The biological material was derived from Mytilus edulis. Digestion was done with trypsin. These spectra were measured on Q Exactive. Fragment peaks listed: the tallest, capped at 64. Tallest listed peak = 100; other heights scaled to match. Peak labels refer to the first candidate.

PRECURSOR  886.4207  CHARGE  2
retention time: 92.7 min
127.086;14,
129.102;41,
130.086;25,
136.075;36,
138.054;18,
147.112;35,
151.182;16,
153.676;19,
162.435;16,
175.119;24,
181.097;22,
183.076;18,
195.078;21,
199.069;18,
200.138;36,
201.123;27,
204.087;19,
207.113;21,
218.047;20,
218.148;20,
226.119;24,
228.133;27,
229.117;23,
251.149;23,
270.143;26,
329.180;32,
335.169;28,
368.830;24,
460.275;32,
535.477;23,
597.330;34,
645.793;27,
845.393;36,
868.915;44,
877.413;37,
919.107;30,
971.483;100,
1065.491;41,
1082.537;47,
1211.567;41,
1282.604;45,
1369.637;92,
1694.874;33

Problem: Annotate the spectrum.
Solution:
| m/z | ion |
|---|---|
| 129.102 | y1-H2O |
| 130.086 | y1-NH3 |
| 147.112 | y1 |
| 200.138 | y2-H2O |
| 201.123 | y2-NH3 |
| 218.148 | y2 |
| 270.143 | b3-H2O |
| 329.180 | y3-H2O |
| 460.275 | y4 |
| 597.330 | y5 |
| 877.413 | p-H2O++ |
| 1065.491 | y9-NH3 |
| 1082.537 | y9 |
| 1211.567 | y10 |
| 1282.604 | y11 |
| 1369.637 | y12 |

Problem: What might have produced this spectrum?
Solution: SSLDSAEQDIEHLEAK [0.99]

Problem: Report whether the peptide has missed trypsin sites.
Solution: Count: 0.

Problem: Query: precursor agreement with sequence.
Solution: Calculation gives m/z 886.4209, hence an error of -0.2 ppm.